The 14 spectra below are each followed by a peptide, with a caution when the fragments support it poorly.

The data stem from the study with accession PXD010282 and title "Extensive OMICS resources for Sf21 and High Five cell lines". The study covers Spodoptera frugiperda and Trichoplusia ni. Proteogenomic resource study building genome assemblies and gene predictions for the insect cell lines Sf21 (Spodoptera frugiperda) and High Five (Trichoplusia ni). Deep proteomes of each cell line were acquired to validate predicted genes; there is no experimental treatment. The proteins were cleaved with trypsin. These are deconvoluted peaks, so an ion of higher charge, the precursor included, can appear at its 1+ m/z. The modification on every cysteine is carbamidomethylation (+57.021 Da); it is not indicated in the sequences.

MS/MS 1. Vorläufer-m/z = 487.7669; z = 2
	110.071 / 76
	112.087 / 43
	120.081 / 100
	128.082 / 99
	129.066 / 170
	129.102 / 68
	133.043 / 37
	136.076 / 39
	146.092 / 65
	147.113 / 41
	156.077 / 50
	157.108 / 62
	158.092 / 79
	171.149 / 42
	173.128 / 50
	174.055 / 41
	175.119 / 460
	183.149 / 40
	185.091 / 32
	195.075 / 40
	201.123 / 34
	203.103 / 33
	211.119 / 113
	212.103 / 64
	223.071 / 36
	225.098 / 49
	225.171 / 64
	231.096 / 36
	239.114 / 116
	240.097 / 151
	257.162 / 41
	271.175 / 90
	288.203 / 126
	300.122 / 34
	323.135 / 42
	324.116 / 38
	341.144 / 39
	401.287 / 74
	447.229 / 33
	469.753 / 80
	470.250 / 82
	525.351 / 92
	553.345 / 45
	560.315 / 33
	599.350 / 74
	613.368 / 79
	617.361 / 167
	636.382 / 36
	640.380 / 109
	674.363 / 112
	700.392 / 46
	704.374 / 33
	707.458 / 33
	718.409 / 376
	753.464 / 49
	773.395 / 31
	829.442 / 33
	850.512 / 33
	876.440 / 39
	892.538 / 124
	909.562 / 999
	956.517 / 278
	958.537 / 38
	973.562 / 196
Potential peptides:
1) QQTESIIR, probable, 95%
Precursor error: -0.0 ppm | Backbone bonds with an ion: 5 of 7 | Order not fixed by the main ion series: E4-S5
Annotation: imm(R-NH3) at 112.09; y1-H2O at 157.11; y1-NH3 at 158.09; y1 at 175.12; b2-H2O at 239.11; b2-NH3 at 240.10; y2-NH3 at 271.18; y2 at 288.20; b3-NH3 at 341.14; y3 at 401.29; y5-H2O at 599.35; y5 at 617.36; y6-H2O at 700.39; y6 at 718.41; y7-NH3 at 829.44

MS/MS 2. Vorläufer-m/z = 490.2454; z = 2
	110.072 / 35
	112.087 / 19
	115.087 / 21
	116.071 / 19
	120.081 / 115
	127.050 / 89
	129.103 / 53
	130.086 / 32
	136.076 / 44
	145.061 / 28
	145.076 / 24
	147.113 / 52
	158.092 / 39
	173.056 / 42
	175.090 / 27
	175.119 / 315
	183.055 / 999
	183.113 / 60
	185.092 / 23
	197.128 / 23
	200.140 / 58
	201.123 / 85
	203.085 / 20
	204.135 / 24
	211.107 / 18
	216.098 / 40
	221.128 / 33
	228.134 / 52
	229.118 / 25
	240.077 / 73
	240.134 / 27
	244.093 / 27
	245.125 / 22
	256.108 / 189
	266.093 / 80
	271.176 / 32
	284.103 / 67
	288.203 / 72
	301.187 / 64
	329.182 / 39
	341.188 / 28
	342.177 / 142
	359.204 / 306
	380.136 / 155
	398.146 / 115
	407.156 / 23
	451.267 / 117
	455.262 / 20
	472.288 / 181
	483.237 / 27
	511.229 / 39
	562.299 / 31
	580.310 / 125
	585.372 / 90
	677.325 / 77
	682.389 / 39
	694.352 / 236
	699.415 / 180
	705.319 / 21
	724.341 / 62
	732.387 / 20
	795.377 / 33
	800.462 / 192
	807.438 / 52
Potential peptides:
1) GDLNEYLR, confident, 98%
Precursor error: -0.8 ppm | Backbone bonds with an ion: 6 of 7 | Order not fixed by the main ion series: G1-D2
Annotation: imm(R-NH3) at 112.09; imm(Y) at 136.08; a2 at 145.06; y1-NH3 at 158.09; b2 at 173.06; y1 at 175.12; y2-NH3 at 271.18; y2 at 288.20; NEY internal at 407.16; y3 at 451.27; y4-H2O at 562.30; y4 at 580.31; y5-NH3 at 677.33; y5 at 694.35; y6 at 807.44

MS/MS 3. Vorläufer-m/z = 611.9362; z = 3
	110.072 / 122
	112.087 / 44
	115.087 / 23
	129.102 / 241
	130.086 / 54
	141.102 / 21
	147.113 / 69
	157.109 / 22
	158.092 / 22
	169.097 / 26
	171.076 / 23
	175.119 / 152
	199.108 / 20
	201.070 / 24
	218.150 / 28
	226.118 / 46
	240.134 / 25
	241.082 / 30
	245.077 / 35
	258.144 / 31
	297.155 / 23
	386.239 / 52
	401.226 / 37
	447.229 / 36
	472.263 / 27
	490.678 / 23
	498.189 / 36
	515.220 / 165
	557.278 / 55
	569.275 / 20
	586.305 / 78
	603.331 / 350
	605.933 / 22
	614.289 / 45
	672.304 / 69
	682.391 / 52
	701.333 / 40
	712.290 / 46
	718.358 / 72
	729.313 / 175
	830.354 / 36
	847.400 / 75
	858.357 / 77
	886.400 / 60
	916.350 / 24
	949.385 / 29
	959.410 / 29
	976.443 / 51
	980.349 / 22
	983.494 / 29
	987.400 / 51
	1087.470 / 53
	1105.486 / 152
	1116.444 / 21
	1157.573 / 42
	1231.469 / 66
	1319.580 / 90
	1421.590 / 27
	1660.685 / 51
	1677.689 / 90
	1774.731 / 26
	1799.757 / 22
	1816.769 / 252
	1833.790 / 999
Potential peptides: unknown

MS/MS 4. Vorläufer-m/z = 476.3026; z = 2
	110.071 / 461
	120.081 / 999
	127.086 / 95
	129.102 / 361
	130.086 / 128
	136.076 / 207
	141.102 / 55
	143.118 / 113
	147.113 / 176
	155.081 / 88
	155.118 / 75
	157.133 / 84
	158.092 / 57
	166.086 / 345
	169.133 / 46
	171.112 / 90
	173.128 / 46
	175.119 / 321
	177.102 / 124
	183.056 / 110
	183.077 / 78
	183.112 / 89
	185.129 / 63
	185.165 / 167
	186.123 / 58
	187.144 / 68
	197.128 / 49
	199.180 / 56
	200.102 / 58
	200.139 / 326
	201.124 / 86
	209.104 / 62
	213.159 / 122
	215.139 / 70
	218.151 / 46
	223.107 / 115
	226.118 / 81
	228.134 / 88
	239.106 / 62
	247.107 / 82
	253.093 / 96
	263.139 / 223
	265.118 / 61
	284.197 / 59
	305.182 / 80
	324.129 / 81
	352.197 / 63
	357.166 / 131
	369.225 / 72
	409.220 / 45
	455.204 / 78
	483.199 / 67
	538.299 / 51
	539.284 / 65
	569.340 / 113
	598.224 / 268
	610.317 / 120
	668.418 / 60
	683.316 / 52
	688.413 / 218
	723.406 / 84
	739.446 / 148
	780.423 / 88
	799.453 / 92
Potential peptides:
1) VLAVSLPPR, likely, 70%
Annotation: y1-NH3 at 158.09; y1 at 175.12; a2 at 185.17; b2 at 213.16; b3 at 284.20; y3-NH3 at 352.20; y3 at 369.23; y5 at 569.34; y7 at 739.45

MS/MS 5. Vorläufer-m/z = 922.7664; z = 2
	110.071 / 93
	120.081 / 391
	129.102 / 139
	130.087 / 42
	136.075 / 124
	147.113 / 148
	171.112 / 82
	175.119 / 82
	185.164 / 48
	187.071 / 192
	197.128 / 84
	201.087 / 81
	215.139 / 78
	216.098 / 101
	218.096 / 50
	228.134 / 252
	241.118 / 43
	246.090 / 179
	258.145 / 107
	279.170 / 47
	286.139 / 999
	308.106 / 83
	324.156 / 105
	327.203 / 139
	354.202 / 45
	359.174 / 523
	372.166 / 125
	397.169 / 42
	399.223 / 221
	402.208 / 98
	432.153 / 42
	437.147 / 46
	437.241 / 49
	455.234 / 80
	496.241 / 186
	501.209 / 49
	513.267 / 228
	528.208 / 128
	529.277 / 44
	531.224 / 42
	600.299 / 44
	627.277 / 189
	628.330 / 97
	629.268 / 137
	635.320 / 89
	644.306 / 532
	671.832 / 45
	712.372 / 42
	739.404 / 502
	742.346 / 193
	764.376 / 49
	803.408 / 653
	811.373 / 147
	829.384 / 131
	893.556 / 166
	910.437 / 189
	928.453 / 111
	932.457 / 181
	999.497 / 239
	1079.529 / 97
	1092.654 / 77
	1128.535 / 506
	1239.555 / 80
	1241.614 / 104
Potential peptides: not identified

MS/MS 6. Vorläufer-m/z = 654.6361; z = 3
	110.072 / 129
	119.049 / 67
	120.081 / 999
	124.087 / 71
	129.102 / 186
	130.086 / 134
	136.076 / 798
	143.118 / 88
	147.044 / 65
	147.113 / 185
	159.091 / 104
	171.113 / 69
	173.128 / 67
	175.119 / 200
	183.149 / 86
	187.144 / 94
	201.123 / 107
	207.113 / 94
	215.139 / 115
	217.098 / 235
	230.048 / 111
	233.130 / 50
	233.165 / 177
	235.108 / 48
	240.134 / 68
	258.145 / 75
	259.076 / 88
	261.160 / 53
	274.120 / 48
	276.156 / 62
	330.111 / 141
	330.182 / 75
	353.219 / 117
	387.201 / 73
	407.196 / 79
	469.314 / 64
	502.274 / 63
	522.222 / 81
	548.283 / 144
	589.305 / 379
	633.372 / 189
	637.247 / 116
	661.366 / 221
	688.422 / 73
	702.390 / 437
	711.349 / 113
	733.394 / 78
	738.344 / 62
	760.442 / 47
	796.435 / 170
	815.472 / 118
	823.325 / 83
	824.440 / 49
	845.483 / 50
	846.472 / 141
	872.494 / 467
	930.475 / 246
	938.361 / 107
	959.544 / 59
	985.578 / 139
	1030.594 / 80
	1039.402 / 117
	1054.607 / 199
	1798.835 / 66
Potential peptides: unidentified

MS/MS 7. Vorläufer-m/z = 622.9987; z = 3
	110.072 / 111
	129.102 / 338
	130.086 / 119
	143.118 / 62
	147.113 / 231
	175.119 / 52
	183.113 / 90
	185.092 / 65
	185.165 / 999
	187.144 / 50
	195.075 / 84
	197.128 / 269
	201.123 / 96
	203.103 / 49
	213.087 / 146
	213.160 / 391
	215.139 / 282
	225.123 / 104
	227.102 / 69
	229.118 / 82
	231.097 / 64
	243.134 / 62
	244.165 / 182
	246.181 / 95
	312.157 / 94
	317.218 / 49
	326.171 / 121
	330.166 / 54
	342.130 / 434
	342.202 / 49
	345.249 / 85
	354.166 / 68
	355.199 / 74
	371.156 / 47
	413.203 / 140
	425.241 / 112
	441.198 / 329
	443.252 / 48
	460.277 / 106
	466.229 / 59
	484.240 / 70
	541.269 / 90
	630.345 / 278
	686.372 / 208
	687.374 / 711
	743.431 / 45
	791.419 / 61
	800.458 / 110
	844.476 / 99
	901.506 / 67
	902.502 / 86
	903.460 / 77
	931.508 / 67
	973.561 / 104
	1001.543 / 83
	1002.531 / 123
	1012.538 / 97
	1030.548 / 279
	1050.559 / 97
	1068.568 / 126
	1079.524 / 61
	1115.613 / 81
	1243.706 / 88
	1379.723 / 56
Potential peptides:
1) ELEVQTVHTGIDVEAVK, probable, 90%
Precursor error: +0.4 ppm | Backbone bonds with an ion: 6 of 16 | Order not fixed by the main ion series: E1-L2, E3-V7, T9-E14
Annotation: imm(H) at 110.07; y1-H2O at 129.10; y1-NH3 at 130.09; y1 at 147.11; a2 at 215.14; b2-H2O at 225.12; b2 at 243.13; y2 at 246.18; y3 at 317.22; b3-H2O at 354.17; y9 at 931.51; y10-H2O at 1050.56; y10 at 1068.57; y13-NH3 at 1379.72

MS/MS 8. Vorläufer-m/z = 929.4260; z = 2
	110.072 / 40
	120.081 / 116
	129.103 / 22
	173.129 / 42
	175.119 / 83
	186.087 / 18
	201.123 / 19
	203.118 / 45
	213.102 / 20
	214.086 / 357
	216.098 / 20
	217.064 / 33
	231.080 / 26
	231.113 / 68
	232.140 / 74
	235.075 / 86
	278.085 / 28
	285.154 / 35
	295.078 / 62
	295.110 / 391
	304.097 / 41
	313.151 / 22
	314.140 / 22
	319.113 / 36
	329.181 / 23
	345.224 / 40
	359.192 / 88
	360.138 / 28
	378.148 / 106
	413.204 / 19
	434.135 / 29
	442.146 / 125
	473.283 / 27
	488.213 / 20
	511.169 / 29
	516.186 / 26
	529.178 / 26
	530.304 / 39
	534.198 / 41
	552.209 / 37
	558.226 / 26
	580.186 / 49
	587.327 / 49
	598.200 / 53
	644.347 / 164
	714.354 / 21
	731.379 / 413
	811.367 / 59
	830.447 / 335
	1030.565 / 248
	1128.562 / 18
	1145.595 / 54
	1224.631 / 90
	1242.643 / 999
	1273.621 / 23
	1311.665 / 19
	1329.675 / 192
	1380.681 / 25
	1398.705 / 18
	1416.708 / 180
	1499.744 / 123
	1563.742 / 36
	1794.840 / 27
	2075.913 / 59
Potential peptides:
1) FM[Oxidation]M[Oxidation]SSPDTVVSGGGGALGR, confident, 99%
Precursor error: -1.2 ppm | Backbone bonds with an ion: 15 of 18 | Order not fixed by the main ion series: F1-M2, T8-V9, G15-A16
Annotation: imm(F) at 120.08; TV-CO internal at 173.13; y1 at 175.12; GGA internal at 186.09; TV internal at 201.12; M[Oxidation]S-H2O internal at 217.06; b2-CH4SO at 231.11; y2 at 232.14; M[Oxidation]S internal at 235.08; M[Oxidation]M[Oxidation] internal at 295.08; b2 at 295.11; y3 at 345.22; b3-CH4SO at 378.15; PDTV internal at 413.20; b3 at 442.15; y5 at 473.28; b4-H2O at 511.17; b4 at 529.18; y6 at 530.30; b5-CH4SO at 552.21; y7 at 587.33; b5-H2O at 598.20; y8 at 644.35; y9-NH3 at 714.35; y9 at 731.38; y10 at 830.45; y12 at 1030.57; y13-NH3 at 1128.56; y13 at 1145.60; y14-H2O at 1224.63; y14 at 1242.64; y15-H2O at 1311.67; y15 at 1329.68; y16-H2O at 1398.71; y16 at 1416.71; y17-CH4SO at 1499.74; y17 at 1563.74

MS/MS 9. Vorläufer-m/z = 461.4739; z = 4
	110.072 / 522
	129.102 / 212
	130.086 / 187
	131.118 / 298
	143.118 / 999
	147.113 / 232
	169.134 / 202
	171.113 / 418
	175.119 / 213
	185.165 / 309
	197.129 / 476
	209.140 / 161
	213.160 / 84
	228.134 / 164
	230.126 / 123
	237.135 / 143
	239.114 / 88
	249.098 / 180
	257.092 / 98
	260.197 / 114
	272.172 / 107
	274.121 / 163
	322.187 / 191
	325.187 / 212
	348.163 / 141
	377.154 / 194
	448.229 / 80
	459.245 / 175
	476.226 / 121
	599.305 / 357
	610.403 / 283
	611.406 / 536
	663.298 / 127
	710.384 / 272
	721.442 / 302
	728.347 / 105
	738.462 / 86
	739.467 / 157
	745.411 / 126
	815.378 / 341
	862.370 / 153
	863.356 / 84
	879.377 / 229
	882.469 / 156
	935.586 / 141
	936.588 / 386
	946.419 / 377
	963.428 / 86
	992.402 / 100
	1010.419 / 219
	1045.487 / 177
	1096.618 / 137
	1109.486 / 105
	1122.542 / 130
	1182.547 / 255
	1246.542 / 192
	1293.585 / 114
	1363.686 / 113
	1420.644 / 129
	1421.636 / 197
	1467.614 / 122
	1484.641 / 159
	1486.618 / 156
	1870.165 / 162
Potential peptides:
1) IGGIQQHVMSEGM[Oxidation]HFR, confident, 99%
Precursor error: -0.0 ppm | Backbone bonds with an ion: 10 of 15 | Order not fixed by the main ion series: I1-G2, I4-Q6, S10-E11, G12-M13
Annotation: imm(H) at 110.07; a2 at 143.12; b2 at 171.11; y1 at 175.12; b3 at 228.13; y3²⁺ at 230.13; y2 at 322.19; y3 at 459.25; y5-CH4SO at 599.31; y5 at 663.30; y6-CH4SO at 728.35; y7-CH4SO at 815.38; y7 at 879.38; y8-CH4SO at 946.42; y8-H2O at 992.40; y8 at 1010.42; y9-CH4SO at 1045.49; y9 at 1109.49; y10-CH4SO at 1182.55; y10 at 1246.54; y12-H2O at 1484.64

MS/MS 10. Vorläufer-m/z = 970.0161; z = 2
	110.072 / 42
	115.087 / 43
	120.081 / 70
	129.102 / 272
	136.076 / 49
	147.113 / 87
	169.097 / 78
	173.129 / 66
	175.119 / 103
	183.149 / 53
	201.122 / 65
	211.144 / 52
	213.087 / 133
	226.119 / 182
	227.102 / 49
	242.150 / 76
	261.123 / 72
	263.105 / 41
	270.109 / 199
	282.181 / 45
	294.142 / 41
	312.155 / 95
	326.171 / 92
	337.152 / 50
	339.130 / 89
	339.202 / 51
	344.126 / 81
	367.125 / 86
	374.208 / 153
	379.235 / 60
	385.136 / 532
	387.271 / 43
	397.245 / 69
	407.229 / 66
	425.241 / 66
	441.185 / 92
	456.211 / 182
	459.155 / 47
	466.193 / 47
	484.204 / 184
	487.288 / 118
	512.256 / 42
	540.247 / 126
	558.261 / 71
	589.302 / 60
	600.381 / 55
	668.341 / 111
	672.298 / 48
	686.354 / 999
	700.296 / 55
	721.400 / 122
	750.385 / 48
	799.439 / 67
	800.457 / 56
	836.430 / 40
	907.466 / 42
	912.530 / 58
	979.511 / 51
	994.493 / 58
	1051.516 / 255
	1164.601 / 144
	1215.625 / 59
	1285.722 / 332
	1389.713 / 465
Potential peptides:
1) VAPGDDVPYLLLPPDMVK, probable, 90%
Precursor error: +0.2 ppm | Backbone bonds with an ion: 7 of 17 | Order not fixed by the main ion series: V1-P3, G4-V7, P8-L10, P14-V17
Annotation: y1-H2O at 129.10; imm(Y) at 136.08; y1 at 147.11; APG internal at 226.12; PGD internal at 270.11; DVP internal at 312.16; PDM internal at 344.13; PYL internal at 374.21; PGDD internal at 385.14; PGDDV internal at 484.20; PYLL internal at 487.29; PPDMV internal at 540.25; y5 at 589.30; y6-H2O at 668.34; y6 at 686.35; y7 at 799.44; y15²⁺ at 836.43; y8 at 912.53; y11 at 1285.72

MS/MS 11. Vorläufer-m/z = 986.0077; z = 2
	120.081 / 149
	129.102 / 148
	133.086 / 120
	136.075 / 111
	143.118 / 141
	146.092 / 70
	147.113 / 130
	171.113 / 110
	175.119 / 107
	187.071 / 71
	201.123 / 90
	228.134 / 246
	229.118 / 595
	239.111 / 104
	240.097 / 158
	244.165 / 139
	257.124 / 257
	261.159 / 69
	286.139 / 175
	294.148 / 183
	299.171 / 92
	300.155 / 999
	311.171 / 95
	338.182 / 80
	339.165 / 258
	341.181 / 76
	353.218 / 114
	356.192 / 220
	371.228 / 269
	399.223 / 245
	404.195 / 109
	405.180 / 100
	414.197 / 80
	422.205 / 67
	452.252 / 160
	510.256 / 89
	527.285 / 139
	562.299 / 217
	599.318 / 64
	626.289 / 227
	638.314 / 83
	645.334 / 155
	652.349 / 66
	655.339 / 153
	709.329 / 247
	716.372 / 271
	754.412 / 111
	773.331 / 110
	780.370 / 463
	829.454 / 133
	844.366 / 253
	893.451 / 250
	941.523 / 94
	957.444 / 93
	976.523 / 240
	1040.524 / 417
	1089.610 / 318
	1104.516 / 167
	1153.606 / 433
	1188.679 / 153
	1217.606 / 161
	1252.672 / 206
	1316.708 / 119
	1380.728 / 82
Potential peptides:
1) LDAVQQVIFIAM[Oxidation]GFQM[Oxidation]K, confident, 99%
Precursor error: +0.2 ppm | Backbone bonds with an ion: 14 of 16 | Order not fixed by the main ion series: L1-D2, G13-F14
Annotation: imm(F) at 120.08; y1-H2O at 129.10; y1 at 147.11; a2 at 201.12; b2 at 229.12; DAV internal at 286.14; y2 at 294.15; AVQ internal at 299.17; b3 at 300.16; VQQ internal at 356.19; a4 at 371.23; b4 at 399.22; y3-H2O at 404.20; y3-NH3 at 405.18; DAVQ internal at 414.20; y3 at 422.21; b5-NH3 at 510.26; b5 at 527.29; y5-CH4SO at 562.30; y5 at 626.29; b6-NH3 at 638.31; b6 at 655.34; y6-CH4SO at 709.33; b7 at 754.41; y6 at 773.33; y7-CH4SO at 780.37; y7 at 844.37; y8-CH4SO at 893.45; y8 at 957.44; y9-CH4SO at 1040.52; y9 at 1104.52; y10-CH4SO at 1153.61; y10 at 1217.61; y11-CH4SO at 1252.67; y12-CH4SO at 1380.73

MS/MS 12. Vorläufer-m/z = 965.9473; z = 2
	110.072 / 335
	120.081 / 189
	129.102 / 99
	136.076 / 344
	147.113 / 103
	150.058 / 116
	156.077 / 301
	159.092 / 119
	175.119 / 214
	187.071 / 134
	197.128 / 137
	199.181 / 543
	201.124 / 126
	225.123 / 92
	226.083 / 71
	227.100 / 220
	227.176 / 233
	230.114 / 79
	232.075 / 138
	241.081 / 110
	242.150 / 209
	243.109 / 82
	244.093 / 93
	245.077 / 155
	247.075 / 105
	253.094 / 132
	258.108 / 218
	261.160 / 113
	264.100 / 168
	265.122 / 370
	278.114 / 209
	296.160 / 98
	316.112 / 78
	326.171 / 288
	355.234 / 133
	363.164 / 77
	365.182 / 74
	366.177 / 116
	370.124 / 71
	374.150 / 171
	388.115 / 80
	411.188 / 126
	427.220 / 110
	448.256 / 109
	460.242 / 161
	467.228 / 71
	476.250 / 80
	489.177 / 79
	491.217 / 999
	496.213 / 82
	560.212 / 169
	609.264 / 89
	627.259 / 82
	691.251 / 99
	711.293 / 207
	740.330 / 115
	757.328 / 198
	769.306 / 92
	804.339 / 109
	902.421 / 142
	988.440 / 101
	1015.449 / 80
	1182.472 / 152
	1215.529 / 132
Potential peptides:
1) LLQEEM[Oxidation]EATLHDIQNM, probable, 90%
Precursor error: -0.6 ppm | Backbone bonds with an ion: 5 of 15 | Order not fixed by the main ion series: E4-L10, H11-Q14
Annotation: imm(H) at 110.07; y1 at 150.06; a2 at 199.18; b2 at 227.18; y2-NH3 at 247.08; y2 at 264.10; b3 at 355.23; y3-H2O at 374.15; y6 at 757.33

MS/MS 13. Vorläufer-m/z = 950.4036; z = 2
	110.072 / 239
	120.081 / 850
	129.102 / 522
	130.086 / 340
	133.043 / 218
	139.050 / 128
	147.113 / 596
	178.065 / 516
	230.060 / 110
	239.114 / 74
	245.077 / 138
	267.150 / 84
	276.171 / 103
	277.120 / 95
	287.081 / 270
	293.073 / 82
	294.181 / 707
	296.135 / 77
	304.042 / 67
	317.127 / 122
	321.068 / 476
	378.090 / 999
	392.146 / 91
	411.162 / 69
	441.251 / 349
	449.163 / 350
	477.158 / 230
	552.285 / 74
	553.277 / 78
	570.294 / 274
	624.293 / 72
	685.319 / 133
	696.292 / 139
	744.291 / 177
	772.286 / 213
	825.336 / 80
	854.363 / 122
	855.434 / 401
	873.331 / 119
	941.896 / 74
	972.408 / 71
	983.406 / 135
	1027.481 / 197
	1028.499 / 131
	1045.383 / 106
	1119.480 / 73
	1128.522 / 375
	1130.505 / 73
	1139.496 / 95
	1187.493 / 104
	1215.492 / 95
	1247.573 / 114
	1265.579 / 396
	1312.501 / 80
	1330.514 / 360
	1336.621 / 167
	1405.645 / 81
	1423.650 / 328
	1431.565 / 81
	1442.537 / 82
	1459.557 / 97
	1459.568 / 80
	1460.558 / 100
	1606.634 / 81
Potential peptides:
1) CCGVSAHTGDGLDEFFK, confident, 99%
Precursor error: -0.0 ppm | Backbone bonds with an ion: 13 of 16 | Source protein: GPN-loop GTPase (LOC118281111, A0A9R0E1F1) | Species: Spodoptera frugiperda | Order not fixed by the main ion series: G9-D10, G11-L12
Annotation: imm(H) at 110.07; imm(F) at 120.08; y1-H2O at 129.10; y1-NH3 at 130.09; a1 at 133.04; y1 at 147.11; HT internal at 239.11; DE internal at 245.08; y2-H2O at 276.17; EF internal at 277.12; a2 at 293.07; y2 at 294.18; SAH internal at 296.14; CGV internal at 317.13; b2 at 321.07; b3 at 378.09; DEF internal at 392.15; HTGD internal at 411.16; y3 at 441.25; a4 at 449.16; b4 at 477.16; y4-H2O at 552.29; y4 at 570.29; y11-H2O²⁺ at 624.29; y5 at 685.32; a7 at 744.29; b7 at 772.29; y7 at 855.43; b8 at 873.33; parent-NH3²⁺ at 941.90; y9 at 1027.48; b10 at 1045.38; y10 at 1128.52; a12 at 1187.49; b12 at 1215.49; y11-H2O at 1247.57; y11 at 1265.58; b13-H2O at 1312.50; b13 at 1330.51; y12 at 1336.62; y13-H2O at 1405.65; y13 at 1423.65; a14 at 1431.57; b14 at 1459.56; b14 iso1 at 1460.56; b15 at 1606.63

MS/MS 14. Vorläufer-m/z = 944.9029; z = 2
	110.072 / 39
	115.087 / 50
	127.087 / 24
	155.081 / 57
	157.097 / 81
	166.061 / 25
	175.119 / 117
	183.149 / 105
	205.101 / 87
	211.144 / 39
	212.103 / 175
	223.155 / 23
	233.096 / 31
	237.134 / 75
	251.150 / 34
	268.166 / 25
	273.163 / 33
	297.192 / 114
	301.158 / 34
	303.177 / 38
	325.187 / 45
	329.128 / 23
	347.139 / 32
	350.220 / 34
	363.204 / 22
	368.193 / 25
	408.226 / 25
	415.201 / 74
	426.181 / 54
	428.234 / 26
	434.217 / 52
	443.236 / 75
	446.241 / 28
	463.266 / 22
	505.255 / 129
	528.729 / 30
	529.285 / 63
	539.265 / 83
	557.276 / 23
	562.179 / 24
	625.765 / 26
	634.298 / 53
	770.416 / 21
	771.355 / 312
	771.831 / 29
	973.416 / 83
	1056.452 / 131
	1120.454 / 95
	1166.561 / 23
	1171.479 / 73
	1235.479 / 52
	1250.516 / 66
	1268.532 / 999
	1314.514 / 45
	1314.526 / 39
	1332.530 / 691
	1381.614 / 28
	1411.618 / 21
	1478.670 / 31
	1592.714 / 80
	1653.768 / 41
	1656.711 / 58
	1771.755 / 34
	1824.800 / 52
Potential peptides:
1) TMGGPLPDM[Oxidation]SDHEAMQR, confident, 99%
Precursor error: -0.1 ppm | Backbone bonds with an ion: 12 of 16 | Source protein: Mitochondrial import receptor subunit TOM20 homolog (LOC118276916, A0A2H1WSJ2) | Species: Spodoptera frugiperda | Order not fixed by the main ion series: T1-M2, P5-L6, S10-D11
Annotation: imm(H) at 110.07; GP-CO internal at 127.09; GP internal at 155.08; y1 at 175.12; PL-CO internal at 183.15; a2 at 205.10; PL internal at 211.14; GGP internal at 212.10; b2 at 233.10; GPL internal at 268.17; y2 at 303.18; GGPL internal at 325.19; b4-H2O at 329.13; b4 at 347.14; b5-H2O at 426.18; y3 at 434.22; y4 at 505.26; b6-H2O at 539.27; b6 at 557.28; PDM[Oxidation]SD internal at 562.18; y5 at 634.30; y6 at 771.36; y13²⁺ at 771.83; y8 at 973.42; y9-CH4SO at 1056.45; y9 at 1120.45; y10-CH4SO at 1171.48; y10 at 1235.48; y11-CH4SO at 1268.53; y11-H2O at 1314.53; y11 at 1332.53; y12-CH4SO at 1381.61; y13-CH4SO at 1478.67; y15-CH4SO at 1592.71; y15 at 1656.71